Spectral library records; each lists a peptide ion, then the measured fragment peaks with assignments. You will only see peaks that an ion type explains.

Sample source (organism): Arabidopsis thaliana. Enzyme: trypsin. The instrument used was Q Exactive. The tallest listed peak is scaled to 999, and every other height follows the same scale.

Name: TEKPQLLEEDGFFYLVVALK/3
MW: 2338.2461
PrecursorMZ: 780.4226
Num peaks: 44
147.113 86 y1+
185.164 49 int LV-CO
199.180 74 int LL-CO
203.102 120 a2+
213.160 59 int LV
215.139 51 int LE-CO
226.117 145 int PQ
227.175 59 int LL
231.098 133 b2+
241.082 74 int EE-H2O
243.134 72 int LE
259.094 79 int EE
260.197 105 y2+
270.181 51 int VVA
277.155 58 int YL
283.147 154 int FY-CO
311.139 75 int FY
320.124 52 int DGF
331.234 234 y3+
339.202 151 int PQL
349.197 85 b6++
383.268 48 int LVVA
424.223 65 int FYL
430.301 287 y4+
452.285 95 int PQLL
467.298 80 int KPQL
529.371 348 y5+
581.326 77 int PQLLE
584.303 89 b5+
642.454 629 y6+
697.388 371 b6+
710.373 46 int PQLLEE
805.517 999 y7+
810.474 256 b7+
939.513 151 b8+
952.589 903 y8+
1068.555 51 b9+
1099.646 211 y9+
1156.680 246 y10+
1183.585 113 b10+
1240.611 278 b11+
1271.705 288 y11+
1387.678 196 b12+
1400.734 151 y12+
ID confidence: 0.99

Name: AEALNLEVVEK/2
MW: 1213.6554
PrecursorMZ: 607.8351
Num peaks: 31
147.112 60 y1+
157.133 115 int AL-CO
173.092 497 a2+
185.128 47 int AL
201.086 728 b2+
211.107 26 int EV-H2O
228.133 127 int LN
229.116 32 int EV
243.132 14 int LE
254.111 31 b3-H2O+
258.144 80 y2-H2O+
272.123 563 b3+
276.155 130 y2+
299.170 51 int ALN
310.177 21 int EVV-H2O
328.185 22 int EVV
342.202 29 int LEV
357.176 69 int NLE
357.213 46 y3-H2O+
375.223 202 y3+
385.207 39 b4+
456.243 119 int NLEV
474.291 210 y4+
482.219 44 b5-NH3+
603.333 291 y5+
716.414 328 y6+
813.434 107 y7-NH3+
830.458 999 y7+
943.547 513 y8+
997.562 27 y9-NH3+
1014.579 773 y9+
ID confidence: 0.99